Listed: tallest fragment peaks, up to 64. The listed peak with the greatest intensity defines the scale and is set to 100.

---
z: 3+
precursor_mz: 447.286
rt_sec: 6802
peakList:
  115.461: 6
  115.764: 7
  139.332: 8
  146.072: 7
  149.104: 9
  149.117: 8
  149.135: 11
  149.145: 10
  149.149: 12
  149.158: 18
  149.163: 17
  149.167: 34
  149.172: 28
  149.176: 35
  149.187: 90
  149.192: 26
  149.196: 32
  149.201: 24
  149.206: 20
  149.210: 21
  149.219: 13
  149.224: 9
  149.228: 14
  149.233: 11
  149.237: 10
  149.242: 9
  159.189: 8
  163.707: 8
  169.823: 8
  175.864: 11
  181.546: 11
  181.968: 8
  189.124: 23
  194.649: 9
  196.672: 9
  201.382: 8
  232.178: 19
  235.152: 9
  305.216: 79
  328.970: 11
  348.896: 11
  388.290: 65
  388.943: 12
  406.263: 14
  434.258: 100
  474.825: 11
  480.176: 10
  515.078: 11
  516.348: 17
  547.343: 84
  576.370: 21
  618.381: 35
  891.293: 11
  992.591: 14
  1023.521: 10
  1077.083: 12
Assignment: [TMTpro]-ELATK[TMTpro]LG
Estimated confidence: likely, 80%
Measured neutral mass: 1338.836 Da
Explained peaks: b1 = 434.258 | b2 = 547.343 | cleaved tag = 305.216 | b3 = 618.381 | y2 = 189.124 | b5 2+ = 576.370 | a1 = 406.263

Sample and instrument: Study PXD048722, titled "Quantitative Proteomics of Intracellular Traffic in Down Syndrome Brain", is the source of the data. The specimen is from Mus musculus. Conditions of this sample: strain: Ts65Dn x B6C3F1 offspring; material: cerebral cortex synaptic fraction; extract: Triton-insoluble synaptic fraction. The digestion used trypsin. Instrument: Orbitrap Fusion.